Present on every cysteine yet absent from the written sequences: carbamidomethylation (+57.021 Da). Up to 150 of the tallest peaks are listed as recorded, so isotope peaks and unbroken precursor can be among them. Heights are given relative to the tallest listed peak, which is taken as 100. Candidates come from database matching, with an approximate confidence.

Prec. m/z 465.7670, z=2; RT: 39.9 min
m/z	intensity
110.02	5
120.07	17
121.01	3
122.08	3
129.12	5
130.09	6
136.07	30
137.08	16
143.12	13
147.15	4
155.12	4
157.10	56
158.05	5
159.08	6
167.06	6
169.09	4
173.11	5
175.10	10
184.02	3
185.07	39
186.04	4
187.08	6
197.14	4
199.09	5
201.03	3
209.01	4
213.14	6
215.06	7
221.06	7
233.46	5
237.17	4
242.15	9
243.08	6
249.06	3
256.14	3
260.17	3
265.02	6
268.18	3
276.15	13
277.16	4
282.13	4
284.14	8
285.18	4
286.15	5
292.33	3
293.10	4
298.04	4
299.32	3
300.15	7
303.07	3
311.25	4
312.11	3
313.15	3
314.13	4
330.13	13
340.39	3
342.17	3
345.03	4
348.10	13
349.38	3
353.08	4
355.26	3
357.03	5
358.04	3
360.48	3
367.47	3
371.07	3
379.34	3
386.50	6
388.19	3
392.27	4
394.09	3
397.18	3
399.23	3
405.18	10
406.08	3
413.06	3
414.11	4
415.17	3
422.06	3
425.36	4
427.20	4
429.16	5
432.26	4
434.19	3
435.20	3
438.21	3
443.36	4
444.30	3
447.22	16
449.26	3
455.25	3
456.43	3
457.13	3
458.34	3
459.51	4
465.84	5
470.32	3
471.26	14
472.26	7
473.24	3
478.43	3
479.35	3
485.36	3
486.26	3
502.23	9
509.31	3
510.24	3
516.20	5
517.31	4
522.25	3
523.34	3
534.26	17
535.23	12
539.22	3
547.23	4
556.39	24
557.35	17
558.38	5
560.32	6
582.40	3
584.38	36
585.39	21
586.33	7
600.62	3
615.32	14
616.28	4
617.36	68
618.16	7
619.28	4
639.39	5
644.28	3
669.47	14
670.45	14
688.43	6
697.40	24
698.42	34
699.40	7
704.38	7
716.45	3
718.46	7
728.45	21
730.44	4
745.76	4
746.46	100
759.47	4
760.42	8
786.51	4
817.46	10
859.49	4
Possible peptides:
* ALEGLVYR[Label:13C(6)15N(4)] [99%]
Formula: C36[13C]6H69N7[15N]4O12; Calculated mass: 929.5210 Da; Precursor error: -1.7 ppm; Intensity explained: 31%; Cleavages seen: 6 of 7; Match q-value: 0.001; Protein: Telomere length regulation protein TEL2 homolog (TELO2, Q9Y4R8); Position in protein: 537-544; Organism: Homo sapiens; Observed mass: 929.519 Da
Assigned peaks: y6 at 746.46 | y5 at 617.36 | a2 at 157.10 | y1 or b2 at 185.07 | imm Y at 136.07 | b7-H2O or y6-H2O at 728.45 | y3 at 447.22 | y2 at 348.10 | y2-H2O at 330.13 | y4 at 560.32 | a3 at 286.15 | b3 at 314.13 | y7 at 859.49

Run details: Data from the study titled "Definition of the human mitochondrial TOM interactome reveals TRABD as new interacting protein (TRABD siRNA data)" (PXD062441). This sample is of Homo sapiens origin. SILAC-labelled HEK293 Flp-In T-REx cells, siRNA knockdown for 72 h, equal lysate amounts mixed, urea lysis, reduction/alkylation, tryptic in-solution digestion; Vanquish Neo UHPLC coupled to Orbitrap Ascend Tribrid. Sample details: strain: HEK293 Flp-In T-REx; material: whole cell lysate; medium: SILAC DMEM high glucose with 10% dialyzed FBS; time: 72 h after siRNA transfection; silac mix: TRABD siRNA versus non-targeting siRNA. Proteolysis was carried out with trypsin. The mass spectrometer used was Orbitrap Ascend, with HCD as the fragmentation method. Low-resolution MS/MS; allow 0.5 m/z on fragment masses.